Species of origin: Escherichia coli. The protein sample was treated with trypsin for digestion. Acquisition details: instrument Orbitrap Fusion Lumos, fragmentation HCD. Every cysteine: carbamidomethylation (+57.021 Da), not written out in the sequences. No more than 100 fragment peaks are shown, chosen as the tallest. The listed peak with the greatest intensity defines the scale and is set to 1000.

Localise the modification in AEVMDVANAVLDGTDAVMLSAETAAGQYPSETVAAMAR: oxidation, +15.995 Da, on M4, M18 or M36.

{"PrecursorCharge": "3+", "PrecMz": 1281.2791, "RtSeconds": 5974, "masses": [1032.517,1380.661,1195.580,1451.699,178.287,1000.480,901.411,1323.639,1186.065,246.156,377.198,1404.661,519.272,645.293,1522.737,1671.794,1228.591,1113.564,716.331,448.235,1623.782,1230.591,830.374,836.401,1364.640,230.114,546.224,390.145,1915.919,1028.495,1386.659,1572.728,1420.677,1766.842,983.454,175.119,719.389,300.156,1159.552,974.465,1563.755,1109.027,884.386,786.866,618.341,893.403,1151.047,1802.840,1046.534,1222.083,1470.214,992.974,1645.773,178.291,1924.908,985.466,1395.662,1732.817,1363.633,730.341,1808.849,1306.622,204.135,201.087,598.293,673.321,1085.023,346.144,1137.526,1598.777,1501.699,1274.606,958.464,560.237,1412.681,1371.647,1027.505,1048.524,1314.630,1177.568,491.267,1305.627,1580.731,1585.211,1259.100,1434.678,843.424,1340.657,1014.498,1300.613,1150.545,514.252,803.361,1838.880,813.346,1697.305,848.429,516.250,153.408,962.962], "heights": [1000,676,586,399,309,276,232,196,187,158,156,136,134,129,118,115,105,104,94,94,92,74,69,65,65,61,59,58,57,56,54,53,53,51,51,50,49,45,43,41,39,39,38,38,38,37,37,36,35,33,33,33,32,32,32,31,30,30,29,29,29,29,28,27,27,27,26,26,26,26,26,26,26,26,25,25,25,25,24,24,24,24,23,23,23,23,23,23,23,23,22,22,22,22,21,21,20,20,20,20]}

When tested against b6 at 645.293, b9 at 901.411 and b10 at 1000.480, the placement at M18 holds and the placement at M4 does not. A modification at M18 accounts for y10 at 1032.517, y11 at 1195.580 and y13 at 1380.661, whereas one at M36 does not. The modification resides on M18; written in full, AEVMDVANAVLDGTDAVM(ox)LSAETAAGQYPSETVAAMAR.

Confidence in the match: secure
What each peak is: 1032.52 is y10, 1380.66 is y13, 1195.58 is y11, 1451.70 is y14, 1000.48 is b10, 901.41 is b9, 1323.64 is y12, 246.16 is y2, 377.20 is y3, 519.27 is y5, 645.29 is b6, 1522.74 is y15, 1671.79 is b17, 1228.59 is b12, 1113.56 is b11, 716.33 is b7, 448.24 is y4, 1623.78 is y16, 830.37 is b8, 546.22 is b5, 1386.66 is b14, 1572.73 is b16, 983.45 is b10-NH3, 175.12 is y1, 719.39 is y7, 300.16 is b3, 1563.76 is y31²⁺, 884.39 is b9-NH3, 618.34 is y6, 1363.63 is y13-NH3, 1306.62 is y12-NH3, 201.09 is b2, 598.29 is y11²⁺, 346.14 is int(VMD), 1501.70 is b15, 1177.57 is y11-H2O, 1305.63 is y12-H2O, 1434.68 is y14-NH3, 1014.50 is y10-H2O, 514.25 is int(PSETV), 813.35 is b8-NH3, 1697.31 is y34-H2O²⁺, 848.43 is y8